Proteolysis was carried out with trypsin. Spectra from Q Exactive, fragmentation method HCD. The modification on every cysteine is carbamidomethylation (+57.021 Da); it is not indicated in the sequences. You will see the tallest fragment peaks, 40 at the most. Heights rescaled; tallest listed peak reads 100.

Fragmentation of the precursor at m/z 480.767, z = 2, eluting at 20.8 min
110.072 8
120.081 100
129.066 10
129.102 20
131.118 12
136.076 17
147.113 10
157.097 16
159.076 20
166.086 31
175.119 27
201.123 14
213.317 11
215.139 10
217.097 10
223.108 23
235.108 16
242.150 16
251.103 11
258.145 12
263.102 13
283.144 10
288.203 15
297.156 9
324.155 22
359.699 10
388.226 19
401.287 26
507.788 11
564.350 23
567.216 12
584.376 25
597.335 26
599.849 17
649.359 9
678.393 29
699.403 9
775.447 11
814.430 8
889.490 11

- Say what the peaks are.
    175.119 y1+
  288.203 y2+
  401.287 y3+
  564.350 y4+
  678.393 y5+
  775.447 y6+
  388.226 y6++
  889.490 y8+
  129.066 b2+
  136.076 immonium Y

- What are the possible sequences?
  1. AGGPNYLIR - firm, 99%

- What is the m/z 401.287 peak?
  For m/z 401.287, the assignment is y3+: the last 3 residues (LIR), charge 1+.

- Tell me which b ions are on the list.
  b2.

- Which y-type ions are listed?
  y1, y2, y3, y4, y5, y6 and y8.

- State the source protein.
  Bifunctional protein PutA (putA, A0AAN5Q153), residues 1019 to 1027; it is shared, with other genes numbering 1.